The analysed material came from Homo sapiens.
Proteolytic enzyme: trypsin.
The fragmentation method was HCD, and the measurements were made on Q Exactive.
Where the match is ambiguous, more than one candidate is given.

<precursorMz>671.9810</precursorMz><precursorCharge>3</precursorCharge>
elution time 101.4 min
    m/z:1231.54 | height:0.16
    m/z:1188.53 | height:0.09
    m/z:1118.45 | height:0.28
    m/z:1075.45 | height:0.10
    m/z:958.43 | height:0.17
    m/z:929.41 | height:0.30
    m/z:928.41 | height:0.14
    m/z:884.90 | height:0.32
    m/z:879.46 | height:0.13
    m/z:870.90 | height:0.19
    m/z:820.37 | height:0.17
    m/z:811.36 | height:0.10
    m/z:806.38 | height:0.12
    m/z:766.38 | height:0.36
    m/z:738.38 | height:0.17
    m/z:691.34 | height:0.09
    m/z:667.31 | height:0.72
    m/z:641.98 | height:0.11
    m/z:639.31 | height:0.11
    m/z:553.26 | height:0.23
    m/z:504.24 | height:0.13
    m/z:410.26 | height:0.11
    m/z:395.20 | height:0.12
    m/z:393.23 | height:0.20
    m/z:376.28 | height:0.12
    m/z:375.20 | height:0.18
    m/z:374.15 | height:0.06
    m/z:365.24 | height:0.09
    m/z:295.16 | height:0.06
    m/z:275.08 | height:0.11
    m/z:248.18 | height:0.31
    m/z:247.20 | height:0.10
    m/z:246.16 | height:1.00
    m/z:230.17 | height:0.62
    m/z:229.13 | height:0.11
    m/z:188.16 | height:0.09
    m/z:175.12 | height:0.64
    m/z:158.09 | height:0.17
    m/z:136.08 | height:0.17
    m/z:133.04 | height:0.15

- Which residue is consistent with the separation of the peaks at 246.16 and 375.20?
  It works out to 129.04, which fits glutamate (E) (residue mass 129.04).

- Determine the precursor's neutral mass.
  2012.921 Da, where the mass equals 3 times (m/z − 1.00728).

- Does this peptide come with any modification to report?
  Yes, report a TMT 6/10/11-plex tag on the N-terminus, carbamidomethylation on C2 and carbamidomethylation on C6.

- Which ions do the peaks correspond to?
  - imm C(cam), 133.04
- imm Y, 136.08
- y1-NH3, 158.09
- y1, 175.12
- y2-NH3, 229.13
- intact tag, 230.17
- y2, 246.16
- internal C(+57.02)N, 275.08
- a1, 365.24
- internal C(+57.02)NV, 374.15
- y3, 375.20
- b1, 393.23
- y6^2+, 395.20
- y4, 504.24
- b2, 553.26
- a3, 639.31
- b3, 667.31
- b9^2+, 691.34
- a4, 738.38
- b4, 766.38
- y13^2+, 811.36
- b11^2+, 820.37
- b5, 879.46
- b12^2+, 884.90
- y8-NH3, 958.43
- y9-NH3, 1118.45
- y10-NH3, 1231.54

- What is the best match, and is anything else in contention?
  (+229.16)-YC(+57.02)NVLC(+57.02)GEREEEAR - 0.99